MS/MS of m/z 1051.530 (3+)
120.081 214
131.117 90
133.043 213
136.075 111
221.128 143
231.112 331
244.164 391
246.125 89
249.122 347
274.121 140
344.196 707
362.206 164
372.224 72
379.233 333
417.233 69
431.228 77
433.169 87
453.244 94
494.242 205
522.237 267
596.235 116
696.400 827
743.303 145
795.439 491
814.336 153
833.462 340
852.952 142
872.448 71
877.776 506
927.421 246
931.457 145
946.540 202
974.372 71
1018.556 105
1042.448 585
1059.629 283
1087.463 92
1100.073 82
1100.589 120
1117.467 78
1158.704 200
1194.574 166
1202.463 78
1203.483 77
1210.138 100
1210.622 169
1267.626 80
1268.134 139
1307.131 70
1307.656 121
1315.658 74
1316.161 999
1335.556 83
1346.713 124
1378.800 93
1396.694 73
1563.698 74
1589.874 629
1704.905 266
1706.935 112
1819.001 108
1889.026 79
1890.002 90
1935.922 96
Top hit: FTLC[+57.0215]PN[+0.9840]GYYFAIDPNGYVLLHPNLQPK
Chance of being right: 85%
Other contenders: none found
Formula: C149H214N34O40S
Calculated monoisotopic mass: 3151.5477 Da
Observed mass: 3151.568 Da
Order not fixed by the main ion series: F1-T2, G7-Y8, P14-N15, G16-Y17, P22-L24, P26-K27
Peaks accounted for:
120.081 → Imm-F
133.043 → Imm-C(cam)
136.075 → Imm-Y
221.128 → a2
231.112 → b2-18
244.164 → y2
246.125 → int. LC[+57.0215]-28
249.122 → b2
274.121 → int. LC[+57.0215]
344.196 → b3-18
362.206 → b3
372.224 → y3
417.233 → y7^2
433.169 → int. PN[+0.9840]GY
453.244 → int. PNLQ
494.242 → a4
522.237 → b4
596.235 → int. PN[+0.9840]GYY
696.400 → y6
743.303 → int. PN[+0.9840]GYYF
795.439 → y14^2
833.462 → y7
852.952 → y15^2
946.540 → y8
1018.556 → y18^2
1059.629 → y9
1100.073 → y19^2
1117.467 → b9
1158.704 → y10
1210.138 → y21^2
1267.626 → y22^2
1268.134 → y22^2 iso1
1307.656 → y23-17^2
1316.161 → y23^2
1335.556 → b11
1378.800 → y12
1563.698 → b13
1589.874 → y14
1704.905 → y15
1889.026 → y17

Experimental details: Biological source: Homo sapiens. For digestion, trypsin was used. The fragmentation method was HCD.